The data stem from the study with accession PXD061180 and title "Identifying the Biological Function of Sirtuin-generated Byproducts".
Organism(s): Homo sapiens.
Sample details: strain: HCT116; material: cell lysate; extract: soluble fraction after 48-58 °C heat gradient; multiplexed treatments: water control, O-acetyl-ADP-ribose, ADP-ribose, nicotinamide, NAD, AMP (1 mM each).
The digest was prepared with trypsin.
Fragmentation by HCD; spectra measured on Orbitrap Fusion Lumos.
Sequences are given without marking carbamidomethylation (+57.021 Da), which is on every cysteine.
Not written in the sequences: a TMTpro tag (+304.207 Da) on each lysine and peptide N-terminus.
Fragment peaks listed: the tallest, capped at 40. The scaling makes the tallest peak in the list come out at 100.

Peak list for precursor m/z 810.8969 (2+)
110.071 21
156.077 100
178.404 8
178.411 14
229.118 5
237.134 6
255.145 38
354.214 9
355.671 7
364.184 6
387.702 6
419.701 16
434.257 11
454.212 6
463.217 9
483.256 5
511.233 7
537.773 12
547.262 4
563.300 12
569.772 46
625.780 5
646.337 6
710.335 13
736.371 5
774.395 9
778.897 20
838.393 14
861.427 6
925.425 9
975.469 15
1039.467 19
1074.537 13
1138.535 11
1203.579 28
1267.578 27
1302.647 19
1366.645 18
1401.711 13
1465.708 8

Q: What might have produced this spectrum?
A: EEM[+15.9949]QSNVEVVH
Est. probability: 99%

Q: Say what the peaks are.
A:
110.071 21 immonium H
156.077 100 y1
178.404 8 none
178.411 14 none
229.118 5 int(VE)
237.134 6 y2-H2O
255.145 38 y2
354.214 9 y3
355.671 7 none
364.184 6 none
387.702 6 none
419.701 16 none
434.257 11 b1
454.212 6 none
463.217 9 none
483.256 5 y4
511.233 7 none
537.773 12 none
547.262 4 none
563.300 12 b2
569.772 46 none
625.780 5 none
646.337 6 b3-CH4SO
710.335 13 b3
736.371 5 none
774.395 9 b4-CH4SO
778.897 20 precursor-CH4SO++
838.393 14 b4
861.427 6 b5-CH4SO
925.425 9 b5
975.469 15 b6-CH4SO
1039.467 19 b6
1074.537 13 b7-CH4SO
1138.535 11 b7
1203.579 28 b8-CH4SO
1267.578 27 b8
1302.647 19 b9-CH4SO
1366.645 18 b9
1401.711 13 b10-CH4SO
1465.708 8 b10